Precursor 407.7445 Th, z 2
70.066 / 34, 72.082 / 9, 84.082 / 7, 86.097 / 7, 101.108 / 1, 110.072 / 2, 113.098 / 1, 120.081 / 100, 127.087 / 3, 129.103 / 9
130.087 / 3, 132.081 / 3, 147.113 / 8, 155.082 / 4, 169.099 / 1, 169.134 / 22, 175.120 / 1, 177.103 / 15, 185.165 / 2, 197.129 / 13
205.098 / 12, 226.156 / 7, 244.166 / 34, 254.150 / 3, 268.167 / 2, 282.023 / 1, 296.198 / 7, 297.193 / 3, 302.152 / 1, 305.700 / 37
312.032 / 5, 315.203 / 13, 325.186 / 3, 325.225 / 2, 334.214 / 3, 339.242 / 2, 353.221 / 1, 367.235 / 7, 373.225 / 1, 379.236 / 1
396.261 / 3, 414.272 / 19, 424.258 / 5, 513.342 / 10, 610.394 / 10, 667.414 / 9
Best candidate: FGPVVAPK
Estimated probability: 99%
Formula: C40H63N9O9 | Calculated monoisotopic mass: 813.4749 Da | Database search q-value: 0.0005 | Observed mass: 813.474 Da
Peak assignments: 70.066: imm(P), 72.082: imm(V), 84.082: imm(K-NH3), 101.108: imm(K), 120.081: imm(F), 127.087: GP-CO internal, 129.103: y1-H2O, 130.087: y1-NH3, 147.113: y1, 155.082: GP internal, 169.099: AP internal, 169.134: PV-CO internal, 177.103: a2, 197.129: PV internal, 205.098: b2, 226.156: y2-H2O, 244.166: y2, 254.150: GPV internal, 268.167: VAP internal, 296.198: PVV internal, 297.193: y3-H2O, 302.152: b3, 305.700: y6(2+), 315.203: y3, 334.214: y7(2+), 353.221: GPVV internal, 367.235: PVVA internal, 396.261: y4-H2O, 414.272: y4, 513.342: y5, 610.394: y6, 667.414: y7

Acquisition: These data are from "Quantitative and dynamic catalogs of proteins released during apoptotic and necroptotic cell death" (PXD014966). The sample under study is from Homo sapiens. Sample conditions: time: 1 h; method: label-free. Proteolysis: trypsin. Ions fragmented via HCD.